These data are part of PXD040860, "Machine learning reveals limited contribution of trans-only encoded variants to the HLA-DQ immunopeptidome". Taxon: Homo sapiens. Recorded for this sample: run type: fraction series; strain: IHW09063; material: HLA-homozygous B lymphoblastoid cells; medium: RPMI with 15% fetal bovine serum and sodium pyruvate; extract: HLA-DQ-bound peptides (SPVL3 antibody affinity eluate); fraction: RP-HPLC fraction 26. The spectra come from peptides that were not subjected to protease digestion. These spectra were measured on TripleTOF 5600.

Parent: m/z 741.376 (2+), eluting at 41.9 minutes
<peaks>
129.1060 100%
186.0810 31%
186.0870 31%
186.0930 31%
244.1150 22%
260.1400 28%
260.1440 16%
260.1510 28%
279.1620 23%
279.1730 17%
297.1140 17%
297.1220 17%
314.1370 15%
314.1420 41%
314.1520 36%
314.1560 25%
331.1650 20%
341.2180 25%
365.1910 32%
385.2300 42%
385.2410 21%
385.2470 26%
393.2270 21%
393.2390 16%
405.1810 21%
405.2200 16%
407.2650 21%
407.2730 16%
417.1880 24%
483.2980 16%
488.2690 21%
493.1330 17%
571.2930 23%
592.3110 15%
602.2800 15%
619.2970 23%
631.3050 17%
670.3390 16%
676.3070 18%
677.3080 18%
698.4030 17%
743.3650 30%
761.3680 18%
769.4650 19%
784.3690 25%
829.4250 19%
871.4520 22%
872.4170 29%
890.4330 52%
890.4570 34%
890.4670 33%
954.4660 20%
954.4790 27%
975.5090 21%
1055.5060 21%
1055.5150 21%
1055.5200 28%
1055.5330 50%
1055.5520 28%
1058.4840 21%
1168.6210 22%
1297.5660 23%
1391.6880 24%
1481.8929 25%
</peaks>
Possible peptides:
1. ANQLTGLMDMKIF | near certain
Modifications: none
Elemental formula: C65H108N16O19S2
Explained intensity: 17%
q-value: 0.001
Ions assigned: b2 = 186.0870, y2 = 279.1730, b3-17 = 297.1220, b3 = 314.1420, y3 = 407.2650, y6 = 784.3690, b8 = 829.4250, y8 = 954.4790, y9 = 1055.5200, b10-17 = 1058.4840, y10 = 1168.6210